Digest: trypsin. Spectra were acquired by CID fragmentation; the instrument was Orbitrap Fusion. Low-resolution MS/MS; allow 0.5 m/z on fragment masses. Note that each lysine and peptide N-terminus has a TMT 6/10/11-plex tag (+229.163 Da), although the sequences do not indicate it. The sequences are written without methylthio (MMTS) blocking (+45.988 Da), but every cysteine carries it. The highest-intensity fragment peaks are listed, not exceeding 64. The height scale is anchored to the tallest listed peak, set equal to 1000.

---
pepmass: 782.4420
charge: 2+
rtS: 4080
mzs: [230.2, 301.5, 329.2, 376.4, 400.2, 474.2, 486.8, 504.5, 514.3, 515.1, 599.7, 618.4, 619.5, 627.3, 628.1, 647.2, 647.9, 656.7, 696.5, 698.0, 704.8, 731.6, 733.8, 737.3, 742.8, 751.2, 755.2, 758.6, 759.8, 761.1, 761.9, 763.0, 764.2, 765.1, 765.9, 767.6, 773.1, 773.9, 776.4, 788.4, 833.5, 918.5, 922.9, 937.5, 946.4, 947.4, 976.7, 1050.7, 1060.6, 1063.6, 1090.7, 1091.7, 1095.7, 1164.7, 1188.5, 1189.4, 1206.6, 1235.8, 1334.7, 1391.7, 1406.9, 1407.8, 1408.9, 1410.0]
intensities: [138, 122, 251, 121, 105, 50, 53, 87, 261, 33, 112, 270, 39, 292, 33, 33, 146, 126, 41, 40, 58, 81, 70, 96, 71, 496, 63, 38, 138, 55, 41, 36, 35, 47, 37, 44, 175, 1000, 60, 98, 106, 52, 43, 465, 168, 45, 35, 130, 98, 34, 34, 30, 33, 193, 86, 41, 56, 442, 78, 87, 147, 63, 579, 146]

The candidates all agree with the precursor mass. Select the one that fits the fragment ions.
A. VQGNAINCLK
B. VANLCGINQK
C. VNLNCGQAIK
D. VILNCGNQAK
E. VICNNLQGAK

VANLCGINQK, labeled B. The b and y ions that match come to 8 for A, 18 for B, 6 for C, 5 for D and 7 for E.

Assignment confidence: 99%
Peak identities: {"y1": 376.4, "y2": 504.5, "y3": 618.4, "y4": 731.6, "y5": 788.4, "y6": 937.5, "y7": 1050.7, "y8": 1164.7, "y9": 1235.8, "b1": 329.2, "b2": 400.2, "b3": 514.3, "b4": 627.3, "b5": 776.4, "b6": 833.5, "b7": 946.4, "b8": 1060.6, "b9": 1188.5, "a7": 918.5, "precursor-H2O^2": 773.9, "y3 M+1": 619.5, "b7 M+1": 947.4, "b9 M+1": 1189.4}